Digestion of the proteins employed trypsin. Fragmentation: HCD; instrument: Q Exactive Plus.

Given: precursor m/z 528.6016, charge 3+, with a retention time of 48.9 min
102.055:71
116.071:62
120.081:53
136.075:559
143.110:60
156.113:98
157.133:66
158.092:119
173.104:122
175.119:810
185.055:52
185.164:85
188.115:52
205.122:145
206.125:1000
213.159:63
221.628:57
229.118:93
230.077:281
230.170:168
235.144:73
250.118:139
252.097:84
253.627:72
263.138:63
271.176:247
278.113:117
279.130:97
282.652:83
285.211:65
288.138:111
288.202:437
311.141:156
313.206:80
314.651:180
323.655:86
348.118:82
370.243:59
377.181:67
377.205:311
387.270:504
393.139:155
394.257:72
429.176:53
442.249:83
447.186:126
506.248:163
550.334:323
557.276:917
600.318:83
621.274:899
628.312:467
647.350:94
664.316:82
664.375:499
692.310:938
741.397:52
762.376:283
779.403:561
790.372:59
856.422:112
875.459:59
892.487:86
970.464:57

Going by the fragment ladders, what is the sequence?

Precursor: m/z 528.6016; charge: 3+; neutral mass: 1582.783 Da.

y ions in order from the C-terminus, measured from water plus a proton (19.018):
y1 175.119: +156.101 = R
y2 288.202: +113.083 = L/I
y3 387.270: +99.068 = V
y4 550.334: +163.064 = Y
y5 664.375: +114.041 = N
y6 779.403: +115.028 = D
y7 892.487: +113.084 = L/I
Whole peptide (MH+) minus the last y ion: 691.30 = a gap, left open

Reading from the N-terminal end, the b series starts at a proton (1.007):
b1 377.205: +376.198 = M(+15.99) with the terminal +229.16
b2 506.248: +129.043 = E
b3 621.274: +115.026 = D
b4 692.310: +71.036 = A

Calculated mass 1582.786 Da; matched peptide [TMT6plex]-M[Oxidation]EDALDNYVIR. Note that the steps do not separate L from I.

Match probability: 0.99
Ions assigned:
m/z 102.055: imm(E)
m/z 136.075: imm(Y)
m/z 158.092: y1-NH3
m/z 175.119: y1
m/z 185.164: int(VI-CO)
m/z 213.159: int(VI)
m/z 229.118: int(LD)
m/z 230.077: int(DN)
m/z 230.170: cleaved tag
m/z 235.144: int(YV-CO)
m/z 250.118: int(NY-CO)
m/z 263.138: int(YV)
m/z 271.176: y2-NH3
m/z 278.113: int(NY)
m/z 288.202: y2
m/z 370.243: y3-NH3
m/z 377.181: int(NYV)
m/z 377.205: b1
m/z 387.270: y3
m/z 393.139: int(DNY)
m/z 442.249: b2-CH4SO
m/z 506.248: b2
m/z 550.334: y4
m/z 557.276: b3-CH4SO
m/z 621.274: b3
m/z 628.312: b4-CH4SO
m/z 647.350: y5-NH3
m/z 664.316: a4
m/z 664.375: y5
m/z 692.310: b4
m/z 741.397: b5-CH4SO
m/z 762.376: y6-NH3
m/z 779.403: y6
m/z 856.422: b6-CH4SO
m/z 875.459: y7-NH3
m/z 892.487: y7
m/z 970.464: b7-CH4SO